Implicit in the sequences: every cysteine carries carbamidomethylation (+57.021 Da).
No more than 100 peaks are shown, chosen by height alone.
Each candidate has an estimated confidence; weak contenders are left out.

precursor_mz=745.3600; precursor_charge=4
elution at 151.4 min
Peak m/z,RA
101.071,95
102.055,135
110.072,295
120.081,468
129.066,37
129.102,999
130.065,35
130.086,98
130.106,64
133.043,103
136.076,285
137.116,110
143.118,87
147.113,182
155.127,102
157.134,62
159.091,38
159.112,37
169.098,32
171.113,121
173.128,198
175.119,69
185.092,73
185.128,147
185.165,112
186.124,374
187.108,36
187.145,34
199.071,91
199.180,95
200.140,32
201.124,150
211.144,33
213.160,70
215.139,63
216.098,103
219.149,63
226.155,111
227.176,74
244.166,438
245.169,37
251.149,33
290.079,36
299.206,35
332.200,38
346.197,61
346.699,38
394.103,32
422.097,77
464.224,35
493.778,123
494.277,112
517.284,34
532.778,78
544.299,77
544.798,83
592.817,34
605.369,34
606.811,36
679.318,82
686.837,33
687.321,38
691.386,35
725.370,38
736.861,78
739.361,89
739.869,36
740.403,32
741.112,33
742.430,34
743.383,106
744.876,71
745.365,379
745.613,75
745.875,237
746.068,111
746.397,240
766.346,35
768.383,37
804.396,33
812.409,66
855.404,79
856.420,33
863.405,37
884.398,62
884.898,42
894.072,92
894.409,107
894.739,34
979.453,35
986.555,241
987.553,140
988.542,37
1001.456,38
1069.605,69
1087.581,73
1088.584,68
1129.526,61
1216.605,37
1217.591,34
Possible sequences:
1. LGKPSAHASQSFCESSSETPFHFTLPK with an M+1 precursor [0.90]
Elemental formula: C132H197N35O42S; Theoretical neutral mass: 2976.4076 Da; Bonds covered: 11 of 26; Observed mass: 2977.411 Da (M+1 peak); Residues whose order the peaks leave open: L1-G2, P4-H7, A8-S11, F12-E14, S15-E18, P20-F21, F23-L25
Ion assignments: 101.071 -> imm(Q), 102.055 -> imm(E), 110.072 -> imm(H), 120.081 -> imm(F), 129.102 -> y1-H2O, 130.086 -> y1-NH3, 130.106 -> y1-H2O 13C, 133.043 -> imm(C(cam)), 143.118 -> a2, 147.113 -> y1, 171.113 -> b2, 226.155 -> y2-H2O, 244.166 -> y2, 245.169 -> y2 13C, 299.206 -> b3, 346.197 -> b7++, 346.699 -> b7++ 13C, 464.224 -> internal PSAHA, 493.778 -> y8++, 494.277 -> y8++ 13C, 532.778 -> b11++, 544.299 -> y9++, 544.798 -> y9++ 13C, 605.369 -> y5, 686.837 -> y12-H2O++, 691.386 -> b7, 739.361 -> y13++, 739.869 -> y13++ 13C, 742.430 -> y6, 743.383 -> internal PFHFTL, 986.555 -> y8, 987.553 -> y8 13C, 1087.581 -> y9, 1088.584 -> y9 13C

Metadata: The sample was taken from Homo sapiens. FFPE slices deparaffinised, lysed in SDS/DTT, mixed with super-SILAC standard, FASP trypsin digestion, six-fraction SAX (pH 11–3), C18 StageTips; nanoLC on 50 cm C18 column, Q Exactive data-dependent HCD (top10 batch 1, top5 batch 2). Conditions of this sample: material: formalin-fixed paraffin-embedded tumor tissue; clinical group: diffuse large B-cell lymphoma; mixed: patient tumor and super-SILAC cell line standard; extract: tryptic peptides, strong anion exchange fractionation. The digest was prepared with trypsin. Peptide fragmentation: HCD.